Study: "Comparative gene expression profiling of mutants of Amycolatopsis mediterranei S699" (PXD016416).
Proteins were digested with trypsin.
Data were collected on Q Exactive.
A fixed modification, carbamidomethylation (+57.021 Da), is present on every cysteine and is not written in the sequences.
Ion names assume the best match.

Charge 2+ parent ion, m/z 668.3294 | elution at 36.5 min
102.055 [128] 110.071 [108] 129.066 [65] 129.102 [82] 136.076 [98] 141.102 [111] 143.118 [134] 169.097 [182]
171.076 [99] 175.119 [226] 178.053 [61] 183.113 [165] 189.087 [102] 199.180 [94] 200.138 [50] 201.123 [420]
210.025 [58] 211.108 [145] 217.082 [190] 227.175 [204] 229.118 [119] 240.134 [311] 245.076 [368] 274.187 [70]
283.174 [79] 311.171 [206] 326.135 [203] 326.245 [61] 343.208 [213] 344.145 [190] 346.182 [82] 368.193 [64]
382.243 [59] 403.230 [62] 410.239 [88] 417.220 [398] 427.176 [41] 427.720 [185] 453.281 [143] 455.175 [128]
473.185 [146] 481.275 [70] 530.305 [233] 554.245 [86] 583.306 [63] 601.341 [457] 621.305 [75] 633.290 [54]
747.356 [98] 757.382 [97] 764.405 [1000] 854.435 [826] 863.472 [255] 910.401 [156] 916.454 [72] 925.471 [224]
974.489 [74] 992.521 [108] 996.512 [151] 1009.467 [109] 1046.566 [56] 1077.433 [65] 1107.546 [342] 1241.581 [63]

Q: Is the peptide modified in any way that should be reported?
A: Nope.

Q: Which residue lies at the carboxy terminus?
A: R, arginine.

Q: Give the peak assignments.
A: y(1) +R 175.12 | y(4) +GAN 417.22 | y(5) +I 530.31 | y(6) +A 601.34 | y(7) +Y 764.41 | y(8) +V 863.47 | y(9) +E 992.52 | y(10) +D 1107.55 | b(2) +EV 229.12 | b(3) +D 344.15 | b(4) +E 473.19 | b(2)-H2O 211.11 | b(3)-H2O 326.14 | b(4)-H2O 455.18 | b(5)-H2O 554.25 | a(1) 102.06 | a(2) 201.12 | GA internal 129.07 | DE-CO internal 217.08 | DE internal 245.08 | immonium Y 136.08

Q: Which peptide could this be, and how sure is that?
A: EVDEVYAIGANR (prob. 99%)

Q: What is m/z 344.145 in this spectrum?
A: For m/z 344.145, the assignment is b(3): the first 3 residues (EVD), charge 1+.